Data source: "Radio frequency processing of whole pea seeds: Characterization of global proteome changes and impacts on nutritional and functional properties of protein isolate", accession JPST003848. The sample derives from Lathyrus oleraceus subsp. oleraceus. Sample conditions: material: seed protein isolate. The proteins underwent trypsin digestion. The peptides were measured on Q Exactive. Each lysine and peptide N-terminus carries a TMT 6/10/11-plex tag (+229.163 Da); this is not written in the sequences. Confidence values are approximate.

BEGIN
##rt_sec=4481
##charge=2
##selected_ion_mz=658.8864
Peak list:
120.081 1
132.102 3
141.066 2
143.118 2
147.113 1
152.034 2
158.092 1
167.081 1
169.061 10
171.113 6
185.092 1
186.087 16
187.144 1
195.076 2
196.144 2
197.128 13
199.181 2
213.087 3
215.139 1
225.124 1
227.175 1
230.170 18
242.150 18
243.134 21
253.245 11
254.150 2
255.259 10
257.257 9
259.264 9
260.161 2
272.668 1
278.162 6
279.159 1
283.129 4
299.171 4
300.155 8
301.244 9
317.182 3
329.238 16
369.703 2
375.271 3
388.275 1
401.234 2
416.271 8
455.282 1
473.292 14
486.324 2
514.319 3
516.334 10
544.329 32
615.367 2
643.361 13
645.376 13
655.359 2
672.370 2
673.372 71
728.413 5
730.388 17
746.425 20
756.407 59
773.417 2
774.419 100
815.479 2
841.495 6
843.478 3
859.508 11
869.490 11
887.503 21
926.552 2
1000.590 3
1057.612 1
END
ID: VSGAETILGQI (confident)
Modified residues: only the fixed ones
Elemental formula: C55[13C]4H102N13[15N]O19
Precursor mass error: +2.4 ppm
Bond coverage: 10 of 10
Assignments: {"132.102": "y1", "143.118": "int. LG-CO", "158.092": "int. GQ-CO", "171.113": "int. LG", "186.087": "int. GQ", "187.144": "int. TI-CO", "197.128": "int. TI-H2O", "199.181": "int. IL-CO", "215.139": "int. TI", "227.175": "int. IL", "230.170": "whole tag", "242.150": "y2-H2O", "243.134": "y2-NH3", "260.161": "y2", "299.171": "y3-H2O", "300.155": "y3-NH3", "301.244": "a1", "317.182": "y3", "329.238": "b1", "388.275": "a2", "416.271": "b2", "455.282": "b3-H2O", "473.292": "b3", "516.334": "a4", "544.329": "b4", "645.376": "a5", "655.359": "b5-H2O", "673.372": "b5", "746.425": "a6", "756.407": "b6-H2O", "774.419": "b6", "859.508": "a7", "869.490": "b7-H2O", "887.503": "b7", "1000.590": "b8", "1057.612": "b9"}